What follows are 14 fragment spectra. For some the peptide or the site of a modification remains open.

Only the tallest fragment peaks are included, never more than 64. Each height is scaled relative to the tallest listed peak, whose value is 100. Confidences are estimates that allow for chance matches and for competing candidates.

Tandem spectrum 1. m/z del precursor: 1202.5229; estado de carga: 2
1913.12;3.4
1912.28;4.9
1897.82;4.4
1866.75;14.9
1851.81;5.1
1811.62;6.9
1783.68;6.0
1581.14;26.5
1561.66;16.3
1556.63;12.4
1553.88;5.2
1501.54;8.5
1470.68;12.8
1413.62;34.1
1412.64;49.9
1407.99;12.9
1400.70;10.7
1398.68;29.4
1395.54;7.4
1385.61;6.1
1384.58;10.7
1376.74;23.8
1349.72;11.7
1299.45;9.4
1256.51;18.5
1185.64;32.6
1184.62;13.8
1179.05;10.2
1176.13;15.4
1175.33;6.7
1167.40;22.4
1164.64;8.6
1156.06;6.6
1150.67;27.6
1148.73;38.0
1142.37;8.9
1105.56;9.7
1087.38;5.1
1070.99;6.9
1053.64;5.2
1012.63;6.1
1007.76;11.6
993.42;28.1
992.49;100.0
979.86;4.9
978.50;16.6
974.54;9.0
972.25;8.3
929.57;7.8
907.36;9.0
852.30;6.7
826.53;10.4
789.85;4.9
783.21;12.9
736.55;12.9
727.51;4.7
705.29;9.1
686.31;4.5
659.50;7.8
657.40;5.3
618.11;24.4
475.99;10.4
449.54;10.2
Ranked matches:
1. M[Oxidation]LMDGGVEYEDGVPATETQM[Oxidation]AK | about even
2. MLM[Oxidation]DGGVEYEDGVPATETQM[Oxidation]AK | less likely
Observed mass: 2403.031 Da
Ion assignments for the leading candidate:
m/z 992.49: y9
m/z 1148.73: y11
m/z 1897.82: y18
m/z 1012.63: b9
m/z 1256.51: b11
m/z 1412.64: b13
m/z 705.29: y6-H2O
m/z 974.54: y9-H2O
m/z 1384.58: a13
m/z 993.42: y9 13C
m/z 1413.62: b13 13C

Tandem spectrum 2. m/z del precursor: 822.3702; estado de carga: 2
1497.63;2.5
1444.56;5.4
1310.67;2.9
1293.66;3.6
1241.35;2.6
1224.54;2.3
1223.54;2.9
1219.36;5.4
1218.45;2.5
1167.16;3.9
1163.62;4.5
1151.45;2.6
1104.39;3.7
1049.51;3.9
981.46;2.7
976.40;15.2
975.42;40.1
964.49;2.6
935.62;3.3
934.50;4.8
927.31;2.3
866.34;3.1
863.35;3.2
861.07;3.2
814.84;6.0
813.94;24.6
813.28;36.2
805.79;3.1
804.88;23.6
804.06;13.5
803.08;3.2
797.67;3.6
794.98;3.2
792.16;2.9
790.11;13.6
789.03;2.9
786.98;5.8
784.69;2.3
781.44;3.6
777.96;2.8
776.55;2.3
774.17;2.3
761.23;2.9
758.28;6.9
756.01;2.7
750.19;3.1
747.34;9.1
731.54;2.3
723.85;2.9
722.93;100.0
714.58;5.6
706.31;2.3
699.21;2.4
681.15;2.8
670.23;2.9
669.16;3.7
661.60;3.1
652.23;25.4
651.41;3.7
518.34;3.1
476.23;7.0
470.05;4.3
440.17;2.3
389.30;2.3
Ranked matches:
1. QAPENEPMTQDQQK | almost certain
Matched intensity: 52%; Observed mass: 1642.726 Da
Ion assignments:
m/z 747.34: y6
m/z 975.42: y8
m/z 1104.39: y9
m/z 1218.45: y10
m/z 1444.56: y12
m/z 722.93: y12^2
m/z 758.28: y13^2
m/z 669.16: b6
m/z 1241.35: b11
m/z 652.23: b6-NH3
m/z 813.28: prec-H2O^2
m/z 976.40: y8 13C

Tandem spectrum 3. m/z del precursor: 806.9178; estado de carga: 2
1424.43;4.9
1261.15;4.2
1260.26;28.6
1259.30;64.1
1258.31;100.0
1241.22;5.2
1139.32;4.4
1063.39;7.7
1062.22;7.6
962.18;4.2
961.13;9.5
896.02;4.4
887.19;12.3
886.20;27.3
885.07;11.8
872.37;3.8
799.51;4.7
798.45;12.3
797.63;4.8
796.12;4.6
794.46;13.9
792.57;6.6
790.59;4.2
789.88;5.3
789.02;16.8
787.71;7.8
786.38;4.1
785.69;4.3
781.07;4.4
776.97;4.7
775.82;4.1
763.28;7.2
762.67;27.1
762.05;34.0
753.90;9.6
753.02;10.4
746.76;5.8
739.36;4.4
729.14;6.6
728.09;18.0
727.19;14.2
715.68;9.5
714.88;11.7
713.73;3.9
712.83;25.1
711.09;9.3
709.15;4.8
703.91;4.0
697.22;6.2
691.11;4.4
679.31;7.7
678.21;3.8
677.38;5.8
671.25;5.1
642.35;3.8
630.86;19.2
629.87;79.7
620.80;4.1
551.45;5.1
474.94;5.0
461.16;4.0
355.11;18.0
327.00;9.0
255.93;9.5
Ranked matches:
1. ALAVPVTSANDLNDGR | highly likely
Matched intensity: 46%; Observed mass: 1611.821 Da
Ion assignments:
m/z 461.16: y4
m/z 961.13: y9
m/z 1062.22: y10
m/z 1258.31: y12
m/z 629.87: y12^2
m/z 679.31: y13^2
m/z 714.88: y14^2
m/z 255.93: b3
m/z 355.11: b4
m/z 739.36: b8
m/z 671.25: y6-H2O
m/z 762.05: y15-H2O^2
m/z 327.00: a4
m/z 962.18: y9 13C
m/z 1259.30: y12 13C

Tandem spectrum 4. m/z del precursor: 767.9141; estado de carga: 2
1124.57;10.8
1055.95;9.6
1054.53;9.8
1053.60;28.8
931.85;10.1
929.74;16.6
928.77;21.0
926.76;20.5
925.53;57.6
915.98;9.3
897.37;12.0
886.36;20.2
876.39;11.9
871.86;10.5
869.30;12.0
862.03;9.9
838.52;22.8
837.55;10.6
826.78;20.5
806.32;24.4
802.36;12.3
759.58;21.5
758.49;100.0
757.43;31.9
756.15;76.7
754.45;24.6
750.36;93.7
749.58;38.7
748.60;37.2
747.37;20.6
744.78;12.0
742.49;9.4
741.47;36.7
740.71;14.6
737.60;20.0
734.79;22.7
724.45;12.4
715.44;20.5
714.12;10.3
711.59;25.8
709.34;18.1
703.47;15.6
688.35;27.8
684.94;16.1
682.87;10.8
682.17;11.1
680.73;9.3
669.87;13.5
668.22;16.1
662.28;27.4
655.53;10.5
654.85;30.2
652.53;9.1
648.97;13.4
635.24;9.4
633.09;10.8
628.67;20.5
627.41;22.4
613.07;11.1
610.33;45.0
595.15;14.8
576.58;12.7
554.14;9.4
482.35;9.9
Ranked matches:
1. ILIAAGASEVGTYNR | almost certain
Matched intensity: 26%; Observed mass: 1533.814 Da
Ion assignments:
m/z 610.33: y5
m/z 709.34: y6
m/z 838.52: y7
m/z 925.53: y8
m/z 1053.60: y10
m/z 1124.57: y11
m/z 654.85: y13^2
m/z 711.59: y14^2
m/z 482.35: b5
m/z 758.49: prec-H2O^2
m/z 1054.53: y10 13C

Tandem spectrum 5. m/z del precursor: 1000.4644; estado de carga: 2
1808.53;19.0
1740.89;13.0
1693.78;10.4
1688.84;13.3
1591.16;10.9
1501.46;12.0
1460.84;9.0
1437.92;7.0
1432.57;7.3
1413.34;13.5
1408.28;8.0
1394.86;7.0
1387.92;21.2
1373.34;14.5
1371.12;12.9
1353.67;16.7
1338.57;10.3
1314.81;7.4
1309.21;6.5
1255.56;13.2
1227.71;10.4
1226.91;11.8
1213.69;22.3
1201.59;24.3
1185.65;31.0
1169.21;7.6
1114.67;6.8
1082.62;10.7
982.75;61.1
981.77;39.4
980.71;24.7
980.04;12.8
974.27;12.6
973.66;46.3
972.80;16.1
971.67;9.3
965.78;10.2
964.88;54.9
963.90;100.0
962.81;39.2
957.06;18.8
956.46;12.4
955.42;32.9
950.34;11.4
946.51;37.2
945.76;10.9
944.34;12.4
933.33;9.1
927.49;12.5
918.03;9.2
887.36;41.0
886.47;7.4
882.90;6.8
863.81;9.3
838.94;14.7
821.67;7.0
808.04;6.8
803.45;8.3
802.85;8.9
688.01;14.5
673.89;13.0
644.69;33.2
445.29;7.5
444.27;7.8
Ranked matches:
1. APTETGELSAEVEADNPNR | highly likely
Matched intensity: 7%; Observed mass: 1998.914 Da
Ion assignments:
m/z 1114.67: y10
m/z 1201.59: y11
m/z 886.47: b9
m/z 1185.65: b12
m/z 1693.78: b17-H2O

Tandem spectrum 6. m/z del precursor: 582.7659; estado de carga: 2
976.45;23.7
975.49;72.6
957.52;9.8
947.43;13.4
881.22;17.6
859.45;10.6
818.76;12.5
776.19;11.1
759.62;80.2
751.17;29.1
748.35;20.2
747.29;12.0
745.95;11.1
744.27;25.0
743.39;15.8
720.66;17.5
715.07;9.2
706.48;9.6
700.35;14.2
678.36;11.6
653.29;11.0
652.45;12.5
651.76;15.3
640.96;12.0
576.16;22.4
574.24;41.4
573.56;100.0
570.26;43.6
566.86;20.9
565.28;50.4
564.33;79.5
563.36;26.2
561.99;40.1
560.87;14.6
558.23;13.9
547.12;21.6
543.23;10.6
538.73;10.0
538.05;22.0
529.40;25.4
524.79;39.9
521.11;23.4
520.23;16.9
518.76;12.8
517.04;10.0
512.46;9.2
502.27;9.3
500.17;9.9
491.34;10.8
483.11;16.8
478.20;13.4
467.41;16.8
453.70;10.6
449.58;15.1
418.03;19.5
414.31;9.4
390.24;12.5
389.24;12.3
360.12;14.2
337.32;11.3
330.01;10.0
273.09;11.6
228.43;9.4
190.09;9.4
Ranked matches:
1. [Acetyl]-M[Oxidation]DLDGWIEK | highly likely
Matched intensity: 20%; Observed mass: 1163.517 Da
Ion assignments:
m/z 389.24: y3
m/z 747.29: y6
m/z 975.49: y8
m/z 190.09: b1
m/z 418.03: b3
m/z 776.19: b6
m/z 390.24: a3
m/z 573.56: prec-H2O^2
m/z 976.45: y8 13C

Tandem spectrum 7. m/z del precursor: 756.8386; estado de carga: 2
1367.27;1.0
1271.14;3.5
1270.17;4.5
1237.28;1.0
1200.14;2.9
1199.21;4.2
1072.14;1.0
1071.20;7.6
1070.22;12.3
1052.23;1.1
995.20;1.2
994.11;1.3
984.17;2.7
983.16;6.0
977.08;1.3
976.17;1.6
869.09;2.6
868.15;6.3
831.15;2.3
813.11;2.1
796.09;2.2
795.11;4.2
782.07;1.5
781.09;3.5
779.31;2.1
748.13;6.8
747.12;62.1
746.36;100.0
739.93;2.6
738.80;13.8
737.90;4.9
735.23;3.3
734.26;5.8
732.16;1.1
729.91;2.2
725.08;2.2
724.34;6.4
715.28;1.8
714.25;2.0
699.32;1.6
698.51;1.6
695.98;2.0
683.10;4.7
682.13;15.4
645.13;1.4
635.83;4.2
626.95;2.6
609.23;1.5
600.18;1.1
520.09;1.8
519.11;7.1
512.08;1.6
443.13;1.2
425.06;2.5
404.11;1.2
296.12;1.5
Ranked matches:
1. ELAESDSVYDQEK | almost certain
Matched intensity: 29%; Observed mass: 1511.663 Da
Ion assignments:
m/z 519.11: y4
m/z 682.13: y5
m/z 781.09: y6
m/z 868.15: y7
m/z 983.16: y8
m/z 1070.22: y9
m/z 1199.21: y10
m/z 1270.17: y11
m/z 635.83: y11^2
m/z 831.15: b8
m/z 425.06: b4-H2O
m/z 626.95: b6-H2O
m/z 714.25: b7-H2O
m/z 813.11: b8-H2O
m/z 520.09: y4 13C
m/z 683.10: y5 13C
m/z 782.07: y6 13C
m/z 869.09: y7 13C
m/z 984.17: y8 13C
m/z 1071.20: y9 13C
m/z 1200.14: y10 13C
m/z 1271.14: y11 13C

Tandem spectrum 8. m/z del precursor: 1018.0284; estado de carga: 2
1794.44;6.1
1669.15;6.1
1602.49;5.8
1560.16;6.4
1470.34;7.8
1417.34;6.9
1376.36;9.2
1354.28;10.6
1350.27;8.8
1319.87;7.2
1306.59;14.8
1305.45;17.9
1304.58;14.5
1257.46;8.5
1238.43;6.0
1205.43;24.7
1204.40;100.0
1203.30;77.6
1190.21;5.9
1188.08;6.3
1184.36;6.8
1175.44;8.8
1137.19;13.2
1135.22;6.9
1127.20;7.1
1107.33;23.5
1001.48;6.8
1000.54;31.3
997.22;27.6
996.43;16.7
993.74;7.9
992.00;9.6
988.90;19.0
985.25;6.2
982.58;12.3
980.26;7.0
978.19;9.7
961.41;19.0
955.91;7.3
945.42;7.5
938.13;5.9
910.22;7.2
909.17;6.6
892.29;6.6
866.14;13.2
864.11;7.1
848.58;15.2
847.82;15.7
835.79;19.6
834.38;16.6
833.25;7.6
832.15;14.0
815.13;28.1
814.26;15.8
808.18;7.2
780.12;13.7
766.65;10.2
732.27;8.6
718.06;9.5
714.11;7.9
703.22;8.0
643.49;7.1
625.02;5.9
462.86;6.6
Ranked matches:
1. YSGNPVLTPPTGILSTDFR | highly likely
Matched intensity: 23%; Observed mass: 2034.042 Da
Ion assignments:
m/z 625.02: y5
m/z 1203.30: y11
m/z 1304.58: y12
m/z 832.15: b8
m/z 1127.20: b11
m/z 1184.36: b12
m/z 834.38: y7-NH3
m/z 714.11: b7-NH3
m/z 814.26: b8-H2O
m/z 815.13: b8-NH3
m/z 703.22: a7

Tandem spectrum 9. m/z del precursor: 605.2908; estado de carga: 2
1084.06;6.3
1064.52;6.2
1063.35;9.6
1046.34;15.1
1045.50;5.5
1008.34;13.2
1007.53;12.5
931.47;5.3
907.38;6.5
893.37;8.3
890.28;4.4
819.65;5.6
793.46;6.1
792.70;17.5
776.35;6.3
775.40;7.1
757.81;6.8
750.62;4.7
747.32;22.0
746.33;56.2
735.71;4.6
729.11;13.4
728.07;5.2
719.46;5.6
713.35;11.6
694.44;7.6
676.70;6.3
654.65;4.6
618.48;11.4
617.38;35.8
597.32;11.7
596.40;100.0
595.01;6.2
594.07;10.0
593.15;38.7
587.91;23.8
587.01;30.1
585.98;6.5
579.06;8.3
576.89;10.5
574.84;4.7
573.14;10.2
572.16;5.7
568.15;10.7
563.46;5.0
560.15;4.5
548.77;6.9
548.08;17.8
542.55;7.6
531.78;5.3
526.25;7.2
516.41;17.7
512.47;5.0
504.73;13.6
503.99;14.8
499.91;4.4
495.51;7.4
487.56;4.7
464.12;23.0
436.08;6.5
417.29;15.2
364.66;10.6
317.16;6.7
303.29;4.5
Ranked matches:
1. SDNFETVNGVK | almost certain
Matched intensity: 54%; Observed mass: 1208.567 Da
Ion assignments:
m/z 303.29: y3
m/z 417.29: y4
m/z 516.41: y5
m/z 617.38: y6
m/z 746.33: y7
m/z 893.37: y8
m/z 1007.53: y9
m/z 317.16: b3
m/z 464.12: b4
m/z 593.15: b5
m/z 694.44: b6
m/z 907.38: b8
m/z 1063.35: b10
m/z 775.40: b7-H2O
m/z 890.28: b8-NH3
m/z 1045.50: b10-H2O
m/z 1046.34: b10-NH3
m/z 436.08: a4
m/z 596.40: prec-H2O^2
m/z 594.07: b5 13C
m/z 618.48: y6 13C
m/z 747.32: y7 13C
m/z 1064.52: b10 13C

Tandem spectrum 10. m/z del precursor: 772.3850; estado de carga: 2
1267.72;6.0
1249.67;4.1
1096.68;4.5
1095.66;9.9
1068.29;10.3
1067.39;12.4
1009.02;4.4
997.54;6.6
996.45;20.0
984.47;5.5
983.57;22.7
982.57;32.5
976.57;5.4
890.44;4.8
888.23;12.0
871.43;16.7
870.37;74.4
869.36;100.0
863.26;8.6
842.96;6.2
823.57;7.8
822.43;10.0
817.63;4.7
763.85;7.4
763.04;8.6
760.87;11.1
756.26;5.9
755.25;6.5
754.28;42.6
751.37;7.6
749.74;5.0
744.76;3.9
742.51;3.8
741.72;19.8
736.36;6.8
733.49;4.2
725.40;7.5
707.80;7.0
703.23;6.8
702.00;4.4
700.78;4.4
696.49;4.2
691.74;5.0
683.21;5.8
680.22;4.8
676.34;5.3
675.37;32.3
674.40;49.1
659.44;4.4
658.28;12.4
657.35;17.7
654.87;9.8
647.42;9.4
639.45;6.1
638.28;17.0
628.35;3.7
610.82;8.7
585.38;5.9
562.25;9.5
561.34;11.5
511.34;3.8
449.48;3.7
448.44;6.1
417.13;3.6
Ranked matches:
1. LYSIASSALGDFGDK | highly likely
Matched intensity: 13%; Observed mass: 1542.755 Da
Ion assignments:
m/z 638.28: y6
m/z 751.37: y7
m/z 822.43: y8
m/z 996.45: y10
m/z 1067.39: y11
m/z 1267.72: y13
m/z 733.49: y7-H2O
m/z 1249.67: y13-H2O
m/z 639.45: y6 13C
m/z 997.54: y10 13C
m/z 1068.29: y11 13C

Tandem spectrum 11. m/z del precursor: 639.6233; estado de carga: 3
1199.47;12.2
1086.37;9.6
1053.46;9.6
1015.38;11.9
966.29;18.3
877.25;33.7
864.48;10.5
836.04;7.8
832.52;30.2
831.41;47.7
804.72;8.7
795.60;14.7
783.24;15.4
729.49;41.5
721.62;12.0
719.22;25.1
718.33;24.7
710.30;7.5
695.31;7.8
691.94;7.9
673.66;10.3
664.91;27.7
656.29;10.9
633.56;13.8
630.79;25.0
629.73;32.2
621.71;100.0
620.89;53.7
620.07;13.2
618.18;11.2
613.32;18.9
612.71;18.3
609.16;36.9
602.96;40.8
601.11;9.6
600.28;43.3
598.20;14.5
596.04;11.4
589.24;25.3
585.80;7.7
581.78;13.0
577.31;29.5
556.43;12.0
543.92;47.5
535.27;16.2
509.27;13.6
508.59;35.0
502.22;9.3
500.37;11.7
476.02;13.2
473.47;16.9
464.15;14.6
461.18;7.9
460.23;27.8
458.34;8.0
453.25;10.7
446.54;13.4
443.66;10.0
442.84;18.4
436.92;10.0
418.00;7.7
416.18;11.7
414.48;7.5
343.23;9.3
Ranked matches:
1. HLSDQESM[Oxidation]AAIEEPSEK | highly likely
Matched intensity: 34%; Observed mass: 1915.848 Da
Ion assignments:
m/z 460.23: y4
m/z 589.24: y5
m/z 718.33: y6
m/z 831.41: y7
m/z 416.18: y7^2
m/z 453.25: b4
m/z 710.30: b6
m/z 1015.38: b9
m/z 508.59: b9^2
m/z 1086.37: b10
m/z 543.92: b10^2
m/z 1199.47: b11
m/z 600.28: b11^2
m/z 664.91: b12^2
m/z 729.49: b13^2
m/z 461.18: y4 13C
m/z 832.52: y7 13C

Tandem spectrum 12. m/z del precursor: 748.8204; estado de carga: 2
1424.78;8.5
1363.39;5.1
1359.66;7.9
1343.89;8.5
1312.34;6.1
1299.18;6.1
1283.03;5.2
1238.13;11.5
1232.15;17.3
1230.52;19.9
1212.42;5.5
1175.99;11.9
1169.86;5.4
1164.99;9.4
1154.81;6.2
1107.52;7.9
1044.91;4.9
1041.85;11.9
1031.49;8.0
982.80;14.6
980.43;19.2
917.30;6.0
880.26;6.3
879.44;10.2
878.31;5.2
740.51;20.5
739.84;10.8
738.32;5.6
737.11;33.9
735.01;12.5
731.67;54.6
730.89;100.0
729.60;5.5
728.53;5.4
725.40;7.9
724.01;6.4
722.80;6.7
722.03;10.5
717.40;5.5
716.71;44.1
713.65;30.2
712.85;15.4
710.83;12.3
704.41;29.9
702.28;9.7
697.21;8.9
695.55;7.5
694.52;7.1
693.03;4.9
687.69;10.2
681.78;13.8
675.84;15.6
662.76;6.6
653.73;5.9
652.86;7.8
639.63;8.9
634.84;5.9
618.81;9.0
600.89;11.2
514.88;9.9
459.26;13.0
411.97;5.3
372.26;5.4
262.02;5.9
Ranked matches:
1. HEYSTMETQENK | almost certain
Matched intensity: 16%; Observed mass: 1495.626 Da
Ion assignments:
m/z 879.44: y7
m/z 980.43: y8
m/z 1230.52: y10
m/z 1359.66: y11
m/z 878.31: b7
m/z 1107.52: b9
m/z 618.81: b10^2
m/z 675.84: b11^2
m/z 372.26: y3-H2O
m/z 1212.42: y10-H2O
m/z 411.97: b3-H2O
m/z 739.84: prec-H2O^2
m/z 880.26: y7 13C

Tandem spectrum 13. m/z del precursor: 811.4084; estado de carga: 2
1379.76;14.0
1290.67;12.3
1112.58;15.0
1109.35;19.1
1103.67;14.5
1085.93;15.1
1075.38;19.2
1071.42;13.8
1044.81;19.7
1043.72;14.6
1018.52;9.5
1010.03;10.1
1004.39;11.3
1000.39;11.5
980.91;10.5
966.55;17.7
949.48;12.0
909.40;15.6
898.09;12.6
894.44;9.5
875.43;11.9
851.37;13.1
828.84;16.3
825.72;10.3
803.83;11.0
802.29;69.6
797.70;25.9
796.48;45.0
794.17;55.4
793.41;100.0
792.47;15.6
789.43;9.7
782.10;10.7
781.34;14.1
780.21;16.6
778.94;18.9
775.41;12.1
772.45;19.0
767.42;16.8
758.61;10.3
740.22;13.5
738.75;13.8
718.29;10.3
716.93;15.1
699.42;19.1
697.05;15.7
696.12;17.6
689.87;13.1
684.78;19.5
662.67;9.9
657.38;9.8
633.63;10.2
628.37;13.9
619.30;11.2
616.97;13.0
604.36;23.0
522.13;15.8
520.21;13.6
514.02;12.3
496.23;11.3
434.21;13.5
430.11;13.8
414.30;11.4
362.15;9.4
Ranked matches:
1. VMTSQADDVAGLISSK | highly likely
Matched intensity: 16%; Observed mass: 1620.802 Da
Ion assignments:
m/z 434.21: y4
m/z 604.36: y6
m/z 1004.39: y10
m/z 1290.67: y13
m/z 1018.52: b10
m/z 657.38: y7-H2O
m/z 1000.39: b10-H2O
m/z 1075.38: b11 or y11
m/z 802.29: prec-H2O^2

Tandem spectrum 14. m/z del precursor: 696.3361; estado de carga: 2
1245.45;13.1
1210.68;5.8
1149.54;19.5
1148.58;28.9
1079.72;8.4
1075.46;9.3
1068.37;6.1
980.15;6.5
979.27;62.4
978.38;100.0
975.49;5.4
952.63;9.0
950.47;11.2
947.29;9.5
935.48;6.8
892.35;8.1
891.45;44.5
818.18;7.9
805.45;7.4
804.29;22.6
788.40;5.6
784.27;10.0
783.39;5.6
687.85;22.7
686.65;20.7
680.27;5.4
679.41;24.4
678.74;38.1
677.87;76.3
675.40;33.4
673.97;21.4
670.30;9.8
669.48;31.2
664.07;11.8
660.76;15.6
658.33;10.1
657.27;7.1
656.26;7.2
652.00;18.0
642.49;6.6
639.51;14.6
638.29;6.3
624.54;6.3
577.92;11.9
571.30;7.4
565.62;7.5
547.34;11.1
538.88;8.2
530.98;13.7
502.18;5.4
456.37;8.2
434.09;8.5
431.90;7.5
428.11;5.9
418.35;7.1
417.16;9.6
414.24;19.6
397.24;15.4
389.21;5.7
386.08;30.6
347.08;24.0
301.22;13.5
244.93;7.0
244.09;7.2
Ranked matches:
1. DQGLSSEQEASLK | almost certain
Matched intensity: 46%; Observed mass: 1390.658 Da
Ion assignments:
m/z 347.08: y3
m/z 547.34: y5
m/z 675.40: y6
m/z 804.29: y7
m/z 891.45: y8
m/z 978.38: y9
m/z 1148.58: y11
m/z 244.09: b2
m/z 301.22: b3
m/z 414.24: b4
m/z 1245.45: b12
m/z 658.33: y6-NH3
m/z 397.24: b4-NH3
m/z 571.30: b6-NH3
m/z 386.08: a4
m/z 805.45: y7 13C
m/z 892.35: y8 13C
m/z 979.27: y9 13C
m/z 1149.54: y11 13C

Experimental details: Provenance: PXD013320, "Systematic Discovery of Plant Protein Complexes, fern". The analysed material came from Ceratopteris richardii. For digestion, trypsin was used. Acquisition was done on Orbitrap Fusion. Fragments were measured at unit resolution, so match them within 0.5 m/z.